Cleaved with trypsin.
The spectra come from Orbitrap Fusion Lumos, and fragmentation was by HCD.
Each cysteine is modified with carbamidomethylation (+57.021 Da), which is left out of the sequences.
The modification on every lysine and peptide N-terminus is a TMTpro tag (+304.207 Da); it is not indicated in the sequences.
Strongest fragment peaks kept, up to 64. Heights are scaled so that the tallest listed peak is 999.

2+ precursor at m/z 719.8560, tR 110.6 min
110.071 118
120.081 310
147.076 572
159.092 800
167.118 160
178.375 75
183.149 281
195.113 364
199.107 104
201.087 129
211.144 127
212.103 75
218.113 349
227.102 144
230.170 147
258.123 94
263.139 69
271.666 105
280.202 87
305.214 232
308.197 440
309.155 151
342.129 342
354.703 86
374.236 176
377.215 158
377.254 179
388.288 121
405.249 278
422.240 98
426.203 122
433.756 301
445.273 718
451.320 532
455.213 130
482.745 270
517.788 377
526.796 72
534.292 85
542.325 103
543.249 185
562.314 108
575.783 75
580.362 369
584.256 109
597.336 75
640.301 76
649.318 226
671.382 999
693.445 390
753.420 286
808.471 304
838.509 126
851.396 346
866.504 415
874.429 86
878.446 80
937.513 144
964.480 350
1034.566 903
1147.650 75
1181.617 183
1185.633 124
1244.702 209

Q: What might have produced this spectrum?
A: S[Phospho]APPNLWAAQ
Confidence: secure, 99%

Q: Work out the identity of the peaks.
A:
147.08,y1
218.11,y2
543.25,b2
640.30,b3
851.40,b5
964.48,b6
201.09,y2-NH3
445.27,b2-H3PO4
542.33,b3-H3PO4
753.42,b5-H3PO4
866.50,b6-H3PO4
309.16,int(PPN)
422.24,int(PPNL)
159.09,W immonium
305.21,intact tag